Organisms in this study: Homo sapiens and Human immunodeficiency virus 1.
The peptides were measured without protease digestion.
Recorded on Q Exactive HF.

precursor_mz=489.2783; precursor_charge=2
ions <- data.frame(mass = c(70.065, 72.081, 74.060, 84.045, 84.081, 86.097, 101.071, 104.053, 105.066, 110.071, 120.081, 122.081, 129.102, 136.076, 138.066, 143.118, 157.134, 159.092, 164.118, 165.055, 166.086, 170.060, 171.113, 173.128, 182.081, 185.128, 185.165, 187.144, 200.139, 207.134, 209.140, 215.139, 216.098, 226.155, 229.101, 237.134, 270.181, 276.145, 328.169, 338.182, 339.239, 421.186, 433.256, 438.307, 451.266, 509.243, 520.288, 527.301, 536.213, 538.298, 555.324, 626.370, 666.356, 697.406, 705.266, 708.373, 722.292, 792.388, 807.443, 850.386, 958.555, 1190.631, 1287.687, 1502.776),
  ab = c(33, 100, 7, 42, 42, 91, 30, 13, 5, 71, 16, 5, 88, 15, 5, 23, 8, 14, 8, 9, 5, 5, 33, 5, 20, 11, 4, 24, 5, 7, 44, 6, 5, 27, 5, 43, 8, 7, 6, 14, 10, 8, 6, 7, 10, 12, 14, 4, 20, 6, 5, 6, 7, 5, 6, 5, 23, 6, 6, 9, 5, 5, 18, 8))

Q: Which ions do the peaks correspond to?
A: y1+ at 182.081 | y4+ at 509.243 | y6+ at 708.373 | y7+ at 807.443 | b2+ at 171.113 | b3+ at 270.181 | b7+ at 697.406 | b5-H2O++ at 226.155 | a2+ at 143.118 | PMV internal at 328.169 | imm P at 70.065 | imm V at 72.081 | imm K-NH3 at 84.081 | imm M at 104.053 | imm Y at 136.076

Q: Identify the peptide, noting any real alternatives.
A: VAVAKPMVY, 0.99
Likely also present: HVTLSQPKIVKWDRDM, 4+, precursor 489.02. Ions: b2+ at 237.134 | b3+ at 338.182 | y3+ at 421.186 | b4+ at 451.266 | y4+ at 536.213 | b5+ at 538.298 | b6+ at 666.356 | y5+ at 722.292 | y6+ at 850.386 | y9+ at 1190.631 | y10+ at 1287.687 | y12+ at 1502.776